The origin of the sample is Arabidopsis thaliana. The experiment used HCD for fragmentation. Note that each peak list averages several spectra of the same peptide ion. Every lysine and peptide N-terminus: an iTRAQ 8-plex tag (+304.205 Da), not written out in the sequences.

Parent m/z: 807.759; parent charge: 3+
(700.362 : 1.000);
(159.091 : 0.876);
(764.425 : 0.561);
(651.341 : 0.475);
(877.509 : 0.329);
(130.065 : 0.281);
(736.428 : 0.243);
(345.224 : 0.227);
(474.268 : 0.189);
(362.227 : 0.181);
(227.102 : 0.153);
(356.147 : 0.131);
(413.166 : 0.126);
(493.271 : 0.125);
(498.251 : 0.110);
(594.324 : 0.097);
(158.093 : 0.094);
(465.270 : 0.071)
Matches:
1) GMTGLLWETSLLDPEEGIR [near certain]
Bonds covered: 8 of 18; Protein: Citrate synthase 4, mitochondrial (CSY4, P20115); Location: 82-100; Taxon: Arabidopsis thaliana; Order not fixed by the main ion series: G1-M2, W7-D13, P14-E15, G17-R19
Labelled peaks:
(700.362 : 1.000) y6;
(159.091 : 0.876) immonium W;
(764.425 : 0.561) b5;
(651.341 : 0.475) b4;
(877.509 : 0.329) b6;
(130.065 : 0.281) none;
(736.428 : 0.243) a5;
(345.224 : 0.227) y3;
(474.268 : 0.189) y4;
(362.227 : 0.181) none;
(227.102 : 0.153) internal-PE;
(356.147 : 0.131) internal-PEE;
(413.166 : 0.126) internal-PEEG;
(493.271 : 0.125) b2;
(498.251 : 0.110) none;
(594.324 : 0.097) b3;
(158.093 : 0.094) y1-17;
(465.270 : 0.071) none